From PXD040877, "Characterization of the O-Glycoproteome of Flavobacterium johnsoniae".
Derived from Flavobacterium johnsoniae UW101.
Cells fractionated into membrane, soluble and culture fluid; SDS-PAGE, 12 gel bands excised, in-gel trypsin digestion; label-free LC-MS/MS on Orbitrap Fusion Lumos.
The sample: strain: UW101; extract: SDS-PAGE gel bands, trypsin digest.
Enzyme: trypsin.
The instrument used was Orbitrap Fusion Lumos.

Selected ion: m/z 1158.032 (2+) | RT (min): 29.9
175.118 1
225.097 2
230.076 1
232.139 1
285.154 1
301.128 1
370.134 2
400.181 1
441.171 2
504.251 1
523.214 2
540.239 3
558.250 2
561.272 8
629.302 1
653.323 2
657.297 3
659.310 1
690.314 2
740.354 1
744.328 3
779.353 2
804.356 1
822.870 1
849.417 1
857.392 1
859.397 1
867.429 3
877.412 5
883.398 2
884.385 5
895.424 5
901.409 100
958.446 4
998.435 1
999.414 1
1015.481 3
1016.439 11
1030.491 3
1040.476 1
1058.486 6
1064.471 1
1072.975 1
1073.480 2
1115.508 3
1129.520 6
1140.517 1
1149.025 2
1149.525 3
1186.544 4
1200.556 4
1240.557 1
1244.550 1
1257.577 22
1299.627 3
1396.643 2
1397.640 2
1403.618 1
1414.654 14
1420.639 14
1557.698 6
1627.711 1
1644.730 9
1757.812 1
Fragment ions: y(1) +R at 175.12 | y(2) +G at 232.14 | y(5) +GNT at 504.25 | y(6) +G at 561.27 | y(7) +E at 690.31 | y(8) +N at 804.36 | y(9) +P at 901.41 | y(10) +D at 1016.44 | y(11) +I at 1129.52 | y(12) +A at 1200.56 | y(13) +G at 1257.58 | y(14) +Y at 1420.64 | y(15) +H at 1557.70 | y(15)²⁺ at 779.35 | y(16) +S at 1644.73 | y(16)²⁺ at 822.87 | y(17) +I at 1757.81 | y(19)²⁺ +GT at 958.45 | y(21)²⁺ +ND at 1072.98 | b(3) +AVN at 285.15 | b(4) +D at 400.18 | b(6) +GT at 558.25 | b(9) +ISH at 895.42 | b(10) +Y at 1058.49 | b(11) +G at 1115.51 | b(12) +A at 1186.54 | b(13) +I at 1299.63 | b(14) +D at 1414.65 | y(9)-H2O at 883.40 | y(9)-NH3 at 884.39 | y(10)-NH3 at 999.41 | y(13)-NH3 at 1240.56 | y(14)-NH3 at 1403.62 | y(16)-NH3 at 1627.71 | y(21)-NH3²⁺ at 1064.47 | b(6)-H2O at 540.24 | b(7)-H2O at 653.32 | b(8)-H2O at 740.35 | b(9)-H2O at 877.41 | b(10)-H2O at 1040.48 | b(14)-H2O at 1396.64 | b(14)-NH3 at 1397.64 | a(9) at 867.43 | a(10) at 1030.49 | precursor-H2O²⁺ at 1149.03 | precursor-NH3²⁺ at 1149.53 | internal SH at 225.10 | internal ND at 230.08 | internal HY at 301.13 | y(21)²⁺ 13C at 1073.48
Proposed peptide: AVNDGTISHYGAIDPNEGGNTGR, 99%
Chemical formula: C95H147N31O37
Share of listed intensity explained: 92%
Protein match: TonB-dependent receptor (Fjoh_3901, A5FD15)
Position in protein: 314-336
Precursor neutral mass: 2314.049 Da